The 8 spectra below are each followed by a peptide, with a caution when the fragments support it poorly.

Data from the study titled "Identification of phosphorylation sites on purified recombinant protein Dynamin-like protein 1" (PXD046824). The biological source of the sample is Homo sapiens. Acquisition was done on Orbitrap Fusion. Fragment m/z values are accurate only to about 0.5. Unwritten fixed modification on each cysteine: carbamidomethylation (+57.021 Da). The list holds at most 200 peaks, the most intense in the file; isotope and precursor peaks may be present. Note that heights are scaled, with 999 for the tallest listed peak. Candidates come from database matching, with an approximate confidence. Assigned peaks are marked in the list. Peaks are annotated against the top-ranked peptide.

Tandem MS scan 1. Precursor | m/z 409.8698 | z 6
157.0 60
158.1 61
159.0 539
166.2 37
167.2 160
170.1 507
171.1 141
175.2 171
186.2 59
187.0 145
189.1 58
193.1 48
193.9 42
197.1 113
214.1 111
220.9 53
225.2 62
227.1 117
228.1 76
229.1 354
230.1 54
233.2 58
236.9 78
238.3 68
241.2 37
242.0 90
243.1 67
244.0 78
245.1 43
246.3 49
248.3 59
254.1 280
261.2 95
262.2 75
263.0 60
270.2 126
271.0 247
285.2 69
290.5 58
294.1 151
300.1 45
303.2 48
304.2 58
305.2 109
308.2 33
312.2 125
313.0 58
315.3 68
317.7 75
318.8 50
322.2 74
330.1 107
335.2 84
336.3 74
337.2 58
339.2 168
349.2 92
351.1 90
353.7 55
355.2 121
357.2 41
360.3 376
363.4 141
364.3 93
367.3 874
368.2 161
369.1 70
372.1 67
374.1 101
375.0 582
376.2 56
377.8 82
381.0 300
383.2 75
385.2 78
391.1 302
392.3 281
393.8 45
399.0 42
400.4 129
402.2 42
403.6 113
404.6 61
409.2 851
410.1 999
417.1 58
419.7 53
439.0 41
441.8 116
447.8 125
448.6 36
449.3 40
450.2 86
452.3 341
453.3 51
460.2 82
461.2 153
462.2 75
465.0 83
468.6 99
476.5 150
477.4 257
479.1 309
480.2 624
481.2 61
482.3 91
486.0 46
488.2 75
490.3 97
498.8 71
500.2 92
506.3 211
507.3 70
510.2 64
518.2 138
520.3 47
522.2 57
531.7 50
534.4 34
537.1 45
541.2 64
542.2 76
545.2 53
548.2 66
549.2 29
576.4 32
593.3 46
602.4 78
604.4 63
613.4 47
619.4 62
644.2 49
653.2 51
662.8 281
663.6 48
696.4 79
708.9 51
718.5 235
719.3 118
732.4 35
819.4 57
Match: unidentified

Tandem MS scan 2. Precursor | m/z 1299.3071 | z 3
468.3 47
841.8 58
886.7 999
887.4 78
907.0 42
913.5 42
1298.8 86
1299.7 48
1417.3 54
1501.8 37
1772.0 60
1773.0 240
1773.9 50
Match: no reliable match

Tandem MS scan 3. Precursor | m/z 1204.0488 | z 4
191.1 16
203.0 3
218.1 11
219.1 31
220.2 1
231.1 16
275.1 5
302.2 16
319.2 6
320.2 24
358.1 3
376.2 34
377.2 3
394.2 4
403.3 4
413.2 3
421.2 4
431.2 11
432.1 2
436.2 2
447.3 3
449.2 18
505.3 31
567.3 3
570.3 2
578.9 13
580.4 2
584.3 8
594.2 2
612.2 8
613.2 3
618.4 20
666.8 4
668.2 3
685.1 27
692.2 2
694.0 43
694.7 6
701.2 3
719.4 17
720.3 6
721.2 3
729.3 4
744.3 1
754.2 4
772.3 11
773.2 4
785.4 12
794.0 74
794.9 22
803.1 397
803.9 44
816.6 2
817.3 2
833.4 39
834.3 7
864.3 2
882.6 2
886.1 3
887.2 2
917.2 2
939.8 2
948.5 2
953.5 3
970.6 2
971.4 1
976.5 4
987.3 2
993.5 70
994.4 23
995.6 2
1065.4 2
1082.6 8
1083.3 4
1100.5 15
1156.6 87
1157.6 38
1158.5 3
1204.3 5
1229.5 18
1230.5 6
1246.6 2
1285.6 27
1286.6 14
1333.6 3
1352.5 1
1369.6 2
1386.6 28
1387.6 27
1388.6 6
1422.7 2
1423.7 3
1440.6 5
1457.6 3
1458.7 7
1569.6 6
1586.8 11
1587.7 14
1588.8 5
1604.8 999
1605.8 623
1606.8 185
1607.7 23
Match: no confident match

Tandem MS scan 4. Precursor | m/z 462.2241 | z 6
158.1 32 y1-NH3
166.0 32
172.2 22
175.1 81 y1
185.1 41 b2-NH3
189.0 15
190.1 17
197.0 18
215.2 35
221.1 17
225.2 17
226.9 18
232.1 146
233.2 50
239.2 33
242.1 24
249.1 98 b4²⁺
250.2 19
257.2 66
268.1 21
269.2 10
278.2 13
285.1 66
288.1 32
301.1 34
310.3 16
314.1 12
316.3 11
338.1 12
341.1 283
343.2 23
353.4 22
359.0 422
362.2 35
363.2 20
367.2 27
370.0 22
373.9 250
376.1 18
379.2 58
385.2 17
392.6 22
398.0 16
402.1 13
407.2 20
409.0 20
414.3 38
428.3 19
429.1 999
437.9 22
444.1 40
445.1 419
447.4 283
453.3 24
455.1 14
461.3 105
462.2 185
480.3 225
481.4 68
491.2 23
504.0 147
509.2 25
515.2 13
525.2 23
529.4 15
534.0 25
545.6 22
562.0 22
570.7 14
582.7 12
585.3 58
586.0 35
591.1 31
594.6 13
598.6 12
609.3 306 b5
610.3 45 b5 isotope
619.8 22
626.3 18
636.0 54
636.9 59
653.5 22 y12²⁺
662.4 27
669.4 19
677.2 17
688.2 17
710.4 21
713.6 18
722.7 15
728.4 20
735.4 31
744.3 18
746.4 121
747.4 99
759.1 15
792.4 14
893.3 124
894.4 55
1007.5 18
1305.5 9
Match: SNFFILGT(ph)Y(ph)FLVGAAVAIVM(ox)M(ox)RR
Conf.: moderate, 70%
Could also be: S(ph)NFFILGTY(ph)FLVGAAVAIVM(ox)M(ox)RR (very low, 10%); S(ph)NFFILGT(ph)YFLVGAAVAIVM(ox)M(ox)RR (very low, 10%)

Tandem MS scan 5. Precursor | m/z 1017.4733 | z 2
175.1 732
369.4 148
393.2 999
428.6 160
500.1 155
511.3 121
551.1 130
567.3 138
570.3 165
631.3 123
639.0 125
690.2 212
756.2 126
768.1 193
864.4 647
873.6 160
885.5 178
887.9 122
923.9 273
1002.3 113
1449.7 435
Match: no reliable match

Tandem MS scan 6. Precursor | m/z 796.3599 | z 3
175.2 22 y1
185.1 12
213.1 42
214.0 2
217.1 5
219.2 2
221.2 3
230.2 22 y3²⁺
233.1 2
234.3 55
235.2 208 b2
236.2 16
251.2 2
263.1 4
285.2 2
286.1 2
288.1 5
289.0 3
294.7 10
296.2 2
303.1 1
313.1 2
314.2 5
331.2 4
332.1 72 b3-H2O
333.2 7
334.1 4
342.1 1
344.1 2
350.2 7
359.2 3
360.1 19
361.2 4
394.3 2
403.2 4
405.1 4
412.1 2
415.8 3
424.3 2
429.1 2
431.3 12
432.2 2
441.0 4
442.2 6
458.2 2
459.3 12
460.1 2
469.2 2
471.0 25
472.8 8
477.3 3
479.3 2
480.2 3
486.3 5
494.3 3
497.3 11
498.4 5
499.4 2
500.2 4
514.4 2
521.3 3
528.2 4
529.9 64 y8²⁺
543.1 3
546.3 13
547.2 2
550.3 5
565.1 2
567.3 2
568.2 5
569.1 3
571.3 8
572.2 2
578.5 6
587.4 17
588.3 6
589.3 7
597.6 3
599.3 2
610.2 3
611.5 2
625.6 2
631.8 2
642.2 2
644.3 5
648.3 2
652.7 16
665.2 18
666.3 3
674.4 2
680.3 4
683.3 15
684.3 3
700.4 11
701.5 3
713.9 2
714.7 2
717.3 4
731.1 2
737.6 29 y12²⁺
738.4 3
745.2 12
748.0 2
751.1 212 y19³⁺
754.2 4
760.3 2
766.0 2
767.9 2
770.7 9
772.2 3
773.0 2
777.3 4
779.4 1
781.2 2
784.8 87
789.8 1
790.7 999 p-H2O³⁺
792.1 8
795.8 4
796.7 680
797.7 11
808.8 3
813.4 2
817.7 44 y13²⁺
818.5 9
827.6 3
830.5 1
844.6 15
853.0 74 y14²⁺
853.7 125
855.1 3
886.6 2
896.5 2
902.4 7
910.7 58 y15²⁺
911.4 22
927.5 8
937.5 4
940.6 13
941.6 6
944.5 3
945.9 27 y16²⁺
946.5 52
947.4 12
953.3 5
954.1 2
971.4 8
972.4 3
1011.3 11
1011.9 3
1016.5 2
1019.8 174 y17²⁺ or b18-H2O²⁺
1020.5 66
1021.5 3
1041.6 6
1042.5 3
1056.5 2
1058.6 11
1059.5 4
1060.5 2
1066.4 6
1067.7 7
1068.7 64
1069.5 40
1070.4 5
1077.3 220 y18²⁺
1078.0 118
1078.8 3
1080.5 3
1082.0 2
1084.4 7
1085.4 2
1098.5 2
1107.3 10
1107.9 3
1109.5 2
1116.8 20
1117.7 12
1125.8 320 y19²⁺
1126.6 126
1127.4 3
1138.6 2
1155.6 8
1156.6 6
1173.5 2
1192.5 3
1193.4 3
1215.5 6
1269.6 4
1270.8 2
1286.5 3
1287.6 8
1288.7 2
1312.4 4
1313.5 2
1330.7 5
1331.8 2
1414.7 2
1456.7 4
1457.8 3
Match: HPDFADACGLMNNNIEEQRR
Conf.: very high, 99%
Could also be: none in contention

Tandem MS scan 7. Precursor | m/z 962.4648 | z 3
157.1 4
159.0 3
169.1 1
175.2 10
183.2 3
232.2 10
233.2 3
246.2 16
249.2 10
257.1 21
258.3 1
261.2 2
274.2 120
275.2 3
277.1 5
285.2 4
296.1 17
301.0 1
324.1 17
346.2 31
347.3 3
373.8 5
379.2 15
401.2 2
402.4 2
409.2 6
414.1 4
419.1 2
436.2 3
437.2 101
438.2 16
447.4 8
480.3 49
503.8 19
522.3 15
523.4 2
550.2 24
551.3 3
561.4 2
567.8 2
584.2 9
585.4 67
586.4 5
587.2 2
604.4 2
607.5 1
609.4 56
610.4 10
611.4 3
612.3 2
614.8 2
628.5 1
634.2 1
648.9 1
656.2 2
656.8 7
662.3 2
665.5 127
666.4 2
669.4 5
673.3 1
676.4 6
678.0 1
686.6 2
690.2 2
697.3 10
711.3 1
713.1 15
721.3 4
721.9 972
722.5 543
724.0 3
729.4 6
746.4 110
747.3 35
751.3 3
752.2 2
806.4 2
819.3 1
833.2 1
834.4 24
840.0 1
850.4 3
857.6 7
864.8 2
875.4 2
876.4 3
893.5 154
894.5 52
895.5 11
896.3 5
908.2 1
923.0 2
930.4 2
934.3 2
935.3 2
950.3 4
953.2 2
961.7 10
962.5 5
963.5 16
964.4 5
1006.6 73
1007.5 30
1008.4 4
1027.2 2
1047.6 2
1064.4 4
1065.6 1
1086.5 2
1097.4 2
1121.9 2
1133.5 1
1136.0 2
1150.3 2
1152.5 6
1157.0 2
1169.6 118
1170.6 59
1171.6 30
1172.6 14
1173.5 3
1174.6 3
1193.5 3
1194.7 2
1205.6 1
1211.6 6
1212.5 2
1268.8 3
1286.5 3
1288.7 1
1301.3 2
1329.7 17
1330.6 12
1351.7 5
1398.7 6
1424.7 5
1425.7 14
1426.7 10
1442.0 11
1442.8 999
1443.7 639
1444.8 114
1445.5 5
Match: no reliable match

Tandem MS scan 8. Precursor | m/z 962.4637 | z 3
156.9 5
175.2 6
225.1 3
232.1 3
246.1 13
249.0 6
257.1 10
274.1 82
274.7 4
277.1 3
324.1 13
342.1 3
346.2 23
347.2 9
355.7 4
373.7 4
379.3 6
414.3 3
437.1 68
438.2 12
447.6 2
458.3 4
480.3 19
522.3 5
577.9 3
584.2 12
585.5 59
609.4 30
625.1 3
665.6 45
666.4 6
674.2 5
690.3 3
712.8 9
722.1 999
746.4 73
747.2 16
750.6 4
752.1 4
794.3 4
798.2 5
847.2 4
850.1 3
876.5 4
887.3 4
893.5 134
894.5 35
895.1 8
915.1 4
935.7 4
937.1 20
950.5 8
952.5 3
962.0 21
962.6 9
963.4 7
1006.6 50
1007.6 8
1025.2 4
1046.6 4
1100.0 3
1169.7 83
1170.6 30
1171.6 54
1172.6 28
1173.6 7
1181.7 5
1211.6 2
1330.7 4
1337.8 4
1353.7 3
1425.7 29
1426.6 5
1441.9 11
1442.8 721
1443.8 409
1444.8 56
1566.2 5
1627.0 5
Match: unidentified